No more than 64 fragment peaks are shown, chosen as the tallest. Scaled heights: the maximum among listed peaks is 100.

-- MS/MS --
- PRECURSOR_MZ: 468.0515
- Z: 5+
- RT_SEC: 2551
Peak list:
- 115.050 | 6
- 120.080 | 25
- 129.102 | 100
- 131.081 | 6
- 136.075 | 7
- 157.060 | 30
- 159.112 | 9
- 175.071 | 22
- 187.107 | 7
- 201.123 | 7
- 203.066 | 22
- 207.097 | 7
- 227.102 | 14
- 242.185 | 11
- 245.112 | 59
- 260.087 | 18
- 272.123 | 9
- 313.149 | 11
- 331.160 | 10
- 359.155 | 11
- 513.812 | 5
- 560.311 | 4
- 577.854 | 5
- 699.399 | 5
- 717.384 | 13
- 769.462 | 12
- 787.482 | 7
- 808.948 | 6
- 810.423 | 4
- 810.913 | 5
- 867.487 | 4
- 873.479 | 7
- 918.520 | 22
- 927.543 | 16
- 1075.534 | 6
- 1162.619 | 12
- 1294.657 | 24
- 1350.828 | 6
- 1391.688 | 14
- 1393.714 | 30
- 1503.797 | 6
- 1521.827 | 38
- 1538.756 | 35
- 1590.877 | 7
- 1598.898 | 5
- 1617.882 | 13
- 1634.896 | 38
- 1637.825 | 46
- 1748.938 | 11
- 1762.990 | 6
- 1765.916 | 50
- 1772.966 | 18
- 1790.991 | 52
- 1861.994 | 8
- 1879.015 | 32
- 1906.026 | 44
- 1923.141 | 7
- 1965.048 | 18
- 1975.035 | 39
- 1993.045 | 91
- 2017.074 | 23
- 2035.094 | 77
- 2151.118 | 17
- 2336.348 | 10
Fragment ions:
y18: 2035.094
y2: 245.112
y15: 1765.916
y14: 1637.825
y13: 1538.756
y16: 1879.015
immonium F: 120.080
y18-H2O: 2017.074
int(SDG): 260.087
y2-H2O: 227.102
y12: 1391.688
y10: 1162.619
b4: 359.155
a4: 331.160
a2: 159.112
int(DGV): 272.123
b2: 187.107
b7: 699.399
Ranking:
  VSDGVIKVFNDMKVRKSSTPE: 99%
Matched intensity: 36% | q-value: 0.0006 | Source protein: Cofilin-1 (CFL1, Q5E9F7)

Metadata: Sample source (organism): Bos taurus. Undigested sample; no protease applied.